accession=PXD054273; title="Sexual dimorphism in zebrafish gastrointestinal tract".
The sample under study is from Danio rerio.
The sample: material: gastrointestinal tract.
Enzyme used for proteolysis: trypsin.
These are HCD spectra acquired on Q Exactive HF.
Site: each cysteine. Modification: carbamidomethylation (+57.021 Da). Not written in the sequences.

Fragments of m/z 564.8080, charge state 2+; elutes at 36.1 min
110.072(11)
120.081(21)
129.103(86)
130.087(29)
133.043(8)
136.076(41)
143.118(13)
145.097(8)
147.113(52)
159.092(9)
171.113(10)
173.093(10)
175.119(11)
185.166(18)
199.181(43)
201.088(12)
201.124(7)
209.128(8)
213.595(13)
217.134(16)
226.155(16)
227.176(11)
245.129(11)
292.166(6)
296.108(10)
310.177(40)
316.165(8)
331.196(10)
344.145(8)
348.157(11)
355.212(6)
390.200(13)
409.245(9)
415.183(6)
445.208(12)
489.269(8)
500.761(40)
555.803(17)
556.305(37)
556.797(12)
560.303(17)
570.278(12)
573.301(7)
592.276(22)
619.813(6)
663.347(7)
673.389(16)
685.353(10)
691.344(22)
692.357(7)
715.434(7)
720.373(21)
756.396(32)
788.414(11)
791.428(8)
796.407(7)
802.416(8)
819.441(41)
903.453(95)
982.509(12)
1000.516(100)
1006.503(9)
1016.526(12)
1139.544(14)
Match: KPFAEFVYK (prob. 0.99)
Modified residues: none | Chemical formula: C57H81N11O13 | Share of listed intensity explained: 59% | Bond coverage: 8 of 8 | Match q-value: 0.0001 | Source protein: Dihydropyrimidinase (dpys, B1H1J6)
Peaks accounted for:
110.072(11) = ?
120.081(21) = imm F
129.103(86) = y1-H2O
130.087(29) = y1-NH3
133.043(8) = ?
136.076(41) = imm Y
143.118(13) = ?
145.097(8) = ?
147.113(52) = y1
159.092(9) = ?
171.113(10) = ?
173.093(10) = internal AE-CO
175.119(11) = ?
185.166(18) = ?
199.181(43) = ?
201.088(12) = internal AE
201.124(7) = ?
209.128(8) = b2-NH3
213.595(13) = ?
217.134(16) = internal PF-CO
226.155(16) = b2
227.176(11) = ?
245.129(11) = internal PF
292.166(6) = y2-H2O
296.108(10) = ?
310.177(40) = y2
316.165(8) = internal PFA
331.196(10) = ?
344.145(8) = ?
348.157(11) = internal FAE
355.212(6) = b3-H2O
390.200(13) = ?
409.245(9) = y3
415.183(6) = ?
445.208(12) = internal PFAE
489.269(8) = ?
500.761(40) = y8 2+
555.803(17) = precursor-H2O 2+
556.305(37) = ?
556.797(12) = ?
560.303(17) = ?
570.278(12) = ?
573.301(7) = b5
592.276(22) = internal PFAEF
619.813(6) = ?
663.347(7) = ?
673.389(16) = ?
685.353(10) = y5
691.344(22) = internal PFAEFV
692.357(7) = ?
715.434(7) = ?
720.373(21) = b6
756.396(32) = y6
788.414(11) = ?
791.428(8) = ?
796.407(7) = ?
802.416(8) = b7-NH3
819.441(41) = b7
903.453(95) = ?
982.509(12) = b8
1000.516(100) = y8
1006.503(9) = ?
1016.526(12) = ?
1139.544(14) = ?
Probable co-eluting peptide: LLDDIAVNEK (2+), giving b2 227.18; y3 390.20; y4 489.27; y5 560.30; y6 673.39; y7 788.41; y9 1016.53